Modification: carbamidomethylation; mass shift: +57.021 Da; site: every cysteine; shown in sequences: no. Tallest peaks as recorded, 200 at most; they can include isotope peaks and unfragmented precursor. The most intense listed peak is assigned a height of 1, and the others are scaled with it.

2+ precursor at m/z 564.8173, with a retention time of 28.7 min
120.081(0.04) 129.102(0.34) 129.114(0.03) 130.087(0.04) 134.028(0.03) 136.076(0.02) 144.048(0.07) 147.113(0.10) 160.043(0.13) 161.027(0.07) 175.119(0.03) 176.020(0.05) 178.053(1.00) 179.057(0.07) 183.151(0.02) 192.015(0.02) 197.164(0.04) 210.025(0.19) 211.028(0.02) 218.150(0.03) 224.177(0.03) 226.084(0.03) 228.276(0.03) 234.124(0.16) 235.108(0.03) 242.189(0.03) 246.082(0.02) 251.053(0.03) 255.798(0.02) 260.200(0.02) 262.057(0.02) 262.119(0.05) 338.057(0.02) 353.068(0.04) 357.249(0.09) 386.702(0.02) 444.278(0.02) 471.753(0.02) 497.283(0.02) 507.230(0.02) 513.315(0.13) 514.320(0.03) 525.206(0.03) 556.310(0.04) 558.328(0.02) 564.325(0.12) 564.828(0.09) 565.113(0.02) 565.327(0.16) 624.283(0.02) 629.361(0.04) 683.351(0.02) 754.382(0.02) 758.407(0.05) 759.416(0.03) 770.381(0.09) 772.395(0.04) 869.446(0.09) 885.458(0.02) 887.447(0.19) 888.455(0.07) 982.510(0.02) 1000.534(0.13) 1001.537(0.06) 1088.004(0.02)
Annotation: 129.102 is y1-18 | 887.447 is y8 | 1000.534 is y9 | 147.113 is y1 | 869.446 is b8 | 357.249 is y3 | 888.455 is y8 isotope | 1001.537 is y9 isotope | 758.407 is y7 | 556.310 is prec-17^2+ | 130.087 is y1-17 | 772.395 is b7 | 629.361 is y6 | 224.177 is b2-18 | 242.189 is b2 | 759.416 is y7 isotope | 558.328 is y5 | 444.278 is y4 | 982.510 is b9 | 386.702 is b7^2+ | 754.382 is b7-18 | 260.200 is y2
Peptide: KLEEANSPIK, secure, 99%
PTMs: none; Formula: C49H85N13O17; Theoretical neutral mass: 1127.6186 Da; Precursor error: +1.2 ppm; Matched intensity: 32%; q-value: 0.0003; Neutral mass: 1127.620 Da; Stretches of unproven order: none

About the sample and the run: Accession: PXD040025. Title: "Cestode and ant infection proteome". Origin (species): Temnothorax nylanderi. Protease: trypsin. MS2 spectra: HCD, acquired on Q Exactive HF.